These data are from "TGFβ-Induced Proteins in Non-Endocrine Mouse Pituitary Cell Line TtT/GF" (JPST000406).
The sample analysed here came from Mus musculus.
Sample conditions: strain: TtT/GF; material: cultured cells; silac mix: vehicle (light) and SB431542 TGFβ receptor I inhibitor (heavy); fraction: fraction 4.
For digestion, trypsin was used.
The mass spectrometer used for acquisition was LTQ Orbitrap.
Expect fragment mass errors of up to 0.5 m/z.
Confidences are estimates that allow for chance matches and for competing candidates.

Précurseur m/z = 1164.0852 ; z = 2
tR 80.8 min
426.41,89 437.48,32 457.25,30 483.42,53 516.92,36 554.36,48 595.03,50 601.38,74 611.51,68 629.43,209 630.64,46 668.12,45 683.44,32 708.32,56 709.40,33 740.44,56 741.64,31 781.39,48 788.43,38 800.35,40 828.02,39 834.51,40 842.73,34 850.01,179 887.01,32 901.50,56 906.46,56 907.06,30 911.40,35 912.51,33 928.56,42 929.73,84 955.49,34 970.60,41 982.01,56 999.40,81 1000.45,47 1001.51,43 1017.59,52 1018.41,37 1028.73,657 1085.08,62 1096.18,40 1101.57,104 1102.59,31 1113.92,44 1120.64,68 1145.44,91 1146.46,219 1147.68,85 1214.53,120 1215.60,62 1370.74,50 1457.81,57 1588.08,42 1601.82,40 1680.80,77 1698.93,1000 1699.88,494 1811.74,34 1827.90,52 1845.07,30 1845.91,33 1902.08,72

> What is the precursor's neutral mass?
2326.156 Da; that is (m/z − 1.00728) times 2.

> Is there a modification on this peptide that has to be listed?
No, none.

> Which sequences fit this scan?
1) TGLPFLPGSSGVIMETGEAGPPGR (prob. 99%)

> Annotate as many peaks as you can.
426.41: y4, 483.42: y5, 554.36: y6, 601.38: a6, 611.51: b6-H2O, 629.43: b6, 683.44: y7, 740.44: y8, 741.64: y8 iso1, 850.01: y18^2, 906.46: y19^2, 929.73: a10, 970.60: y10, 1028.73: y21^2, 1085.08: y22^2, 1101.57: y11, 1102.59: y11 iso1, 1214.53: y12, 1215.60: y12 iso1, 1370.74: y14, 1457.81: y15, 1601.82: y17, 1680.80: y18-H2O, 1698.93: y18, 1699.88: y18 iso1, 1845.07: b19, 1845.91: b19 iso1, 1902.08: b20

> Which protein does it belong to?
EMILIN-2 (Emilin2, Q8K482), residues 854 to 877.